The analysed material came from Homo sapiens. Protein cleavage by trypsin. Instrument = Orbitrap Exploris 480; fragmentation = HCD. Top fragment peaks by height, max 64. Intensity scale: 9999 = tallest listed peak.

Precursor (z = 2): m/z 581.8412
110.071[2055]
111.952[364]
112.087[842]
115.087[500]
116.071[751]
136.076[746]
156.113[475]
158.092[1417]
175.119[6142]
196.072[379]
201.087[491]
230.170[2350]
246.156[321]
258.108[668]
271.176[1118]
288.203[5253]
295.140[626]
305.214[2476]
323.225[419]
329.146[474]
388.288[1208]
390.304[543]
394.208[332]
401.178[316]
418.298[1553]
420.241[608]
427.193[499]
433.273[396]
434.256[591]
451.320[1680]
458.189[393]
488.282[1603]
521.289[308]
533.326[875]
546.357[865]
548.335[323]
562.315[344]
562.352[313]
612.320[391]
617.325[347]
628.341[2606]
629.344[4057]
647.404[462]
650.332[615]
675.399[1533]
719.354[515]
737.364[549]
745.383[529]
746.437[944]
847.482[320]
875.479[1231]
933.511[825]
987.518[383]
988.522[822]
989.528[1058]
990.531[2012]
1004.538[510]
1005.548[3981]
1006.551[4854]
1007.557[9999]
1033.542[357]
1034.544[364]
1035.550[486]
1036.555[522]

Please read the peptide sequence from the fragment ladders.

The precursor at m/z 581.8412, charge 2+, has a neutral mass of 1161.668 Da.

y ions in order from the C-terminus, measured from water plus a proton (19.018):
y1 175.119: +156.101 = R
y2 288.203: +113.084 = L/I
y4 488.282: +200.079 = a gap (could be A + E, in either order)
y5 617.325: +129.043 = E
y6 745.383: +128.058 = Q
Last y ion to whole peptide (MH+): 417.29 = L/I with the terminal +304.21

The b-ion series, read from the N-terminus, with a start of 1.007 (one proton):
b1 418.298: +417.291 = L/I with the terminal +304.21
b2 546.357: +128.059 = Q
b3 675.399: +129.042 = E
b4 746.437: +71.038 = A
b5 875.479: +129.042 = E
Going from the last b ion to the whole peptide (MH+ minus water): 269.19 = a gap (could be L/I + R, in either order)

This spectrum was matched to [TMTpro]-LQEAELR, which has a computed mass of 1161.668 Da. Caveat: nothing in these steps tells L from I.

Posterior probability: 0.98
Ion assignments: 175.119 = y1, 288.203 = y2, 488.282 = y4, 617.325 = y5, 745.383 = y6, 418.298 = b1, 546.357 = b2, 675.399 = b3, 746.437 = b4, 875.479 = b5, 158.092 = y1-NH3, 271.176 = y2-NH3, 390.304 = a1, 647.404 = a3, 847.482 = a5, 329.146 = internal-QEA, 458.189 = internal-QEAE, 112.087 = imm(R-NH3), 305.214 = whole tag